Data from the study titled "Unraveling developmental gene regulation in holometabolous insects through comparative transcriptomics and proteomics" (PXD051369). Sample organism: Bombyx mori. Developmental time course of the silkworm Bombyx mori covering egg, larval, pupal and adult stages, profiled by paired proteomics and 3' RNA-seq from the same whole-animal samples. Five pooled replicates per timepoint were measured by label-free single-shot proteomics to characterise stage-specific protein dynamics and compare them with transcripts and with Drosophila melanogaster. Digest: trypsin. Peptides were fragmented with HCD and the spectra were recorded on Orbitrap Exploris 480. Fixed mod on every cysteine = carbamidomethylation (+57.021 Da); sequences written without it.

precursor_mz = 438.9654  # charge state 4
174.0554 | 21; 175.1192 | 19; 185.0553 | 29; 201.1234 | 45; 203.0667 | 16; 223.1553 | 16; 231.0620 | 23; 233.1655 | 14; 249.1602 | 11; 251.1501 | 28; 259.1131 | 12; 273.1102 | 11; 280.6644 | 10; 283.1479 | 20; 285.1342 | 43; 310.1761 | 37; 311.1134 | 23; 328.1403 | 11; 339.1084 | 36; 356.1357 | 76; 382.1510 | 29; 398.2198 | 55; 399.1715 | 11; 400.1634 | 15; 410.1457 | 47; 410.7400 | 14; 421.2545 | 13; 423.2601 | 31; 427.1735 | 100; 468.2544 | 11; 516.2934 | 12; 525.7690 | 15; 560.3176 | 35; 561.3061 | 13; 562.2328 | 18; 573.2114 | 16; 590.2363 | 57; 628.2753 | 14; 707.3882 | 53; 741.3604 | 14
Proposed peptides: {"W(diox)HAYIDDIFHLYK": "90%"}
Formula: C85H113N19O22
Monoisotopic mass: 1751.8308 Da
Intensity explained: 59%
Observed mass: 1751.832 Da
Order not fixed by the main ion series: W1-H2, Y12-K13
Marked peaks: 203.0667 internal DD-CO, 223.1553 internal HL-CO, 231.0620 internal DD, 251.1501 internal HL, 280.6644 y4++, 285.1342 internal FH, 310.1761 y2, 328.1403 a2, 356.1357 b2, 398.2198 internal IFH, 410.7400 y6++, 423.2601 y3, 427.1735 b3, 468.2544 y7++, 525.7690 y8++, 560.3176 y4, 590.2363 b4, 707.3882 y5